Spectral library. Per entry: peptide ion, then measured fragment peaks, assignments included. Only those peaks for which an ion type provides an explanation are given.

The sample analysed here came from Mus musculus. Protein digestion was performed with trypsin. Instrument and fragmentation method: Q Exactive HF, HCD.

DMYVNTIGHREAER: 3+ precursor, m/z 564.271
m/z: 722.868 height: 100 annotation: y12++
m/z: 641.336 height: 85 annotation: y11++
m/z: 591.802 height: 85 annotation: y10++
m/z: 219.080 height: 60 annotation: a2
m/z: 136.076 height: 56 annotation: Imm-Y
m/z: 247.075 height: 32 annotation: b2
m/z: 583.291 height: 19 annotation: y10-NH3++
m/z: 175.119 height: 19 annotation: y1
m/z: 235.144 height: 15 annotation: YV-CO internal
m/z: 714.355 height: 15 annotation: y12-NH3++
m/z: 534.782 height: 14 annotation: y9++
m/z: 410.139 height: 11 annotation: b3
m/z: 632.824 height: 10 annotation: y11-NH3++
m/z: 484.258 height: 6 annotation: y8++
m/z: 713.858 height: 6 annotation: y12-H2O++
m/z: 263.139 height: 5 annotation: YV internal
m/z: 427.714 height: 5 annotation: y7++
m/z: 582.793 height: 4 annotation: y10-H2O++
m/z: 375.197 height: 4 annotation: y3
m/z: 104.053 height: 4 annotation: Imm-M
Confidence: 99%

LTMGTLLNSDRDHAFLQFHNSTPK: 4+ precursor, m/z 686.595
m/z: 187.144 height: 100 annotation: a2
m/z: 244.165 height: 87 annotation: y2
m/z: 120.081 height: 68 annotation: Imm-F
m/z: 215.139 height: 66 annotation: b2
m/z: 800.067 height: 51 annotation: y21+++
m/z: 104.053 height: 49 annotation: Imm-M
m/z: 843.752 height: 44 annotation: y22+++
m/z: 110.071 height: 41 annotation: Imm-H
m/z: 147.113 height: 40 annotation: y1
m/z: 129.102 height: 39 annotation: y1-H2O
m/z: 509.257 height: 32 annotation: b14+++
m/z: 1064.022 height: 32 annotation: y18++
m/z: 197.128 height: 30 annotation: b2-H2O
m/z: 1007.481 height: 29 annotation: y17++
m/z: 428.250 height: 28 annotation: LLNS internal
m/z: 683.347 height: 27 annotation: y6
m/z: 830.408 height: 26 annotation: y7
m/z: 877.424 height: 24 annotation: y23+++
m/z: 958.480 height: 24 annotation: y8
m/z: 849.419 height: 24 annotation: y14++
m/z: 226.155 height: 23 annotation: y2-H2O
Confidence: 99%